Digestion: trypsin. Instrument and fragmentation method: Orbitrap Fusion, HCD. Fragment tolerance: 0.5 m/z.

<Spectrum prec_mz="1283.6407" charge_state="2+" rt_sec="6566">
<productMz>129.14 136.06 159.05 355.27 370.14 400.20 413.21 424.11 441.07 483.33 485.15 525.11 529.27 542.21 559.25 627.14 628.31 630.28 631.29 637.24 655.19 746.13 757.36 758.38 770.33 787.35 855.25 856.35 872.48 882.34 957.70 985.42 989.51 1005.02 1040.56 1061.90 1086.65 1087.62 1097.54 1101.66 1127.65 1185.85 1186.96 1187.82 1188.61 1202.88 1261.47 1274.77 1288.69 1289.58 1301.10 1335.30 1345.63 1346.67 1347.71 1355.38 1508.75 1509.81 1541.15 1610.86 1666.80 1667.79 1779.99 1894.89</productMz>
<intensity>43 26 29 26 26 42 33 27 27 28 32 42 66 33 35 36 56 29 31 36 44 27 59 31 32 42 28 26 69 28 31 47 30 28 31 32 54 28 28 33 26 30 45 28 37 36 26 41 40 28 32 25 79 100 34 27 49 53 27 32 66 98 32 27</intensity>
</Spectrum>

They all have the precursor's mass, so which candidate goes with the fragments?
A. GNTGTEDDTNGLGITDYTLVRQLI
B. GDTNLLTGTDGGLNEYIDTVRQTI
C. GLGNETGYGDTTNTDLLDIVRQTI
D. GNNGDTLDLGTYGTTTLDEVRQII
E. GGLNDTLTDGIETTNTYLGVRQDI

Select D (GNNGDTLDLGTYGTTTLDEVRQII). b and y ions with a match: 6 for A, 0 for B, 2 for C, 18 for D and 4 for E.

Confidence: 99%
Identified fragments:
136.06,imm. Y
355.27,y3-H2O
441.07,b5-NH3
529.27,y4
542.21,b6-NH3
559.25,b6
628.31,y5
655.19,b7-NH3
746.13,y13-H2O^2+
757.36,y6
758.38,y6 M+1
770.33,b8-NH3
787.35,b8
872.48,y7
882.34,b9-H2O
985.42,y8
1005.02,y18^2+
1086.65,y9
1087.62,y9 M+1
1097.54,b21^2+
1261.47,b13-NH3
1274.77,p-H2O^2+
1288.69,y11
1289.58,y11 M+1
1345.63,y12
1508.75,y13
1509.81,y13 M+1
1666.80,y15
1779.99,y16
1894.89,y17